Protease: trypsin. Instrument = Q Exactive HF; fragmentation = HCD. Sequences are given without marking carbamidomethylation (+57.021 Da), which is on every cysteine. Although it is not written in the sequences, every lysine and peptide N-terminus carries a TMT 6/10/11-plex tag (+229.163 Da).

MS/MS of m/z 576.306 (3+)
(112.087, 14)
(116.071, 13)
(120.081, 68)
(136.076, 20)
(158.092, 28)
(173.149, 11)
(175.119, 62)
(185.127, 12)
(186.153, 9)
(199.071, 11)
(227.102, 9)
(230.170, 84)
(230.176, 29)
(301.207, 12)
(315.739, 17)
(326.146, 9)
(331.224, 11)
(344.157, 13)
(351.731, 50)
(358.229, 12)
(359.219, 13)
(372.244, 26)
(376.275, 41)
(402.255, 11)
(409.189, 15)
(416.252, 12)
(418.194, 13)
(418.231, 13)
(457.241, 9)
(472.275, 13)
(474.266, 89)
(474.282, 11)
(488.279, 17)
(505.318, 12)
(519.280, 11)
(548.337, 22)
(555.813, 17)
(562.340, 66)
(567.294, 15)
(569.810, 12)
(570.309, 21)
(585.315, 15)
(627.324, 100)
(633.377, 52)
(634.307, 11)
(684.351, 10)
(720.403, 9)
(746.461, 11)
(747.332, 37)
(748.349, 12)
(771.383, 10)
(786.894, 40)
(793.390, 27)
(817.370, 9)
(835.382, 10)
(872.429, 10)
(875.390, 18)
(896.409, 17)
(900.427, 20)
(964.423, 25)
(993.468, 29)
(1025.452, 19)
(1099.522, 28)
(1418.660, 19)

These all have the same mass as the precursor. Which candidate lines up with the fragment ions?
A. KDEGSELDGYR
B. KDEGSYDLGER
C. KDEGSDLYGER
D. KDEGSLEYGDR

Answer: B

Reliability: 99%
Identified fragments: y1 +R at 175.119, y4 +LGE at 474.266, y8 at 896.409, y9 +E at 1025.452, b2^2 +KD at 351.731, b3^2 +E at 416.252, b5^2 +GS at 488.279, b6^2 +Y at 569.810, b7^2 +D at 627.324, y1-17 at 158.092, y3-17 at 344.157, y4-17 at 457.241, imm. R-17 at 112.087, imm. Y at 136.076, tag ion at 230.170